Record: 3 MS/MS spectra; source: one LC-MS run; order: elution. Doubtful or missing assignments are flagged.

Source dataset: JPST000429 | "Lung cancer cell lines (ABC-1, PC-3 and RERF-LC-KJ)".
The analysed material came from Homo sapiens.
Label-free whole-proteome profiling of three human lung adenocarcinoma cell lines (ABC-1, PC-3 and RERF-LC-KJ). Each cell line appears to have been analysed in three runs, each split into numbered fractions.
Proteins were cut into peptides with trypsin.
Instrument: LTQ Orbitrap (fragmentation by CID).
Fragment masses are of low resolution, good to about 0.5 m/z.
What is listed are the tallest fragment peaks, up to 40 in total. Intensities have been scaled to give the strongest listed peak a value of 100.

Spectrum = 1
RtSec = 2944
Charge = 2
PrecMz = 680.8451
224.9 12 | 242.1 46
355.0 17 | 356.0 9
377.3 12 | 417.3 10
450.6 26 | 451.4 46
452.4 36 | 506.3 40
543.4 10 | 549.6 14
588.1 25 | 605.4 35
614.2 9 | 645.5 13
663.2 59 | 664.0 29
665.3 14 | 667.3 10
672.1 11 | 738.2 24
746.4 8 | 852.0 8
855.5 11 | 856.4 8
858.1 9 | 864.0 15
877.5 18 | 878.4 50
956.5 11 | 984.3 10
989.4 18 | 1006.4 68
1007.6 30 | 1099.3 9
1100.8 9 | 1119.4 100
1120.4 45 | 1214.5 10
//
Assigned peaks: 377.3 y3 +DDK, 506.3 y4 +E, 605.4 y5 +V, 878.4 y7 +C[+71.0371]V, 1006.4 y8 +Q, 1119.4 y9 +I, 242.1 b2 +LQ, 355.0 b3 +I, 855.5 b7, 984.3 b8 +E, 1099.3 b9 +D, 1214.5 b10 +D, 989.4 y8-NH3, 672.1 precursor-H2O²⁺, 1120.4 y9+i
Hits: {"LQIQC[+71.0371]VVEDDK": 0.90}

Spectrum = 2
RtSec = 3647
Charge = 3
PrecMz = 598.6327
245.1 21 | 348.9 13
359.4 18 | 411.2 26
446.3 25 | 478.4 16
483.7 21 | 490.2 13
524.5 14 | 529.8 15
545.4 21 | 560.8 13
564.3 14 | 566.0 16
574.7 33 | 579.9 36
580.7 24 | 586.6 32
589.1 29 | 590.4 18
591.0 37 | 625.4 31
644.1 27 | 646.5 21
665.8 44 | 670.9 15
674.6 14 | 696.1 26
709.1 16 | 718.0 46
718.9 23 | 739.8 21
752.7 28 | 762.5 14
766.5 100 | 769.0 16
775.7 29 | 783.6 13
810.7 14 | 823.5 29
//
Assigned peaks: 359.4 y3 +ALR, 446.3 y4 +S, 545.4 y5 +V, 646.5 y6 +T, 739.8 y14²⁺, 775.7 y15²⁺ +A, 245.1 b2 +IM, 490.2 b5 +ASS, 574.7 b11²⁺, 625.4 b12²⁺ +T, 810.7 b16²⁺, 566.0 b11-H2O²⁺, 665.8 b13-H2O²⁺
Hits: {"IMASSPDM(ox)DLATVSALR": 0.98}
Theoretical neutral mass: 1792.8699 Da

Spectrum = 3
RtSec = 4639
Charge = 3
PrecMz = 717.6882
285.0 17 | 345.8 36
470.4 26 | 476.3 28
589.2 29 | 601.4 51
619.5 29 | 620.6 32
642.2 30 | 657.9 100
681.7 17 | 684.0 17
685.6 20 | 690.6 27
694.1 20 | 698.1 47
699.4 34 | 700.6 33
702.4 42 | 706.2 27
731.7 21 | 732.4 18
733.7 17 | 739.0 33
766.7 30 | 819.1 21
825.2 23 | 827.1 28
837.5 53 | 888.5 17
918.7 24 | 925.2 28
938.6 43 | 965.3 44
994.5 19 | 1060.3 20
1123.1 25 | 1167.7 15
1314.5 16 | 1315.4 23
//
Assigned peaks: 619.5 y5, 690.6 y6 +A, 345.8 y6²⁺, 837.5 y7 +F, 601.4 b10²⁺, 657.9 b11²⁺ +L, 731.7 b12²⁺ +F, 938.6 b16²⁺, 684.0 y11-H2O²⁺
Hits: {"VPEDPTQC[+71.0371]FLLFANQTEK": 0.60, "none of these": 0.40}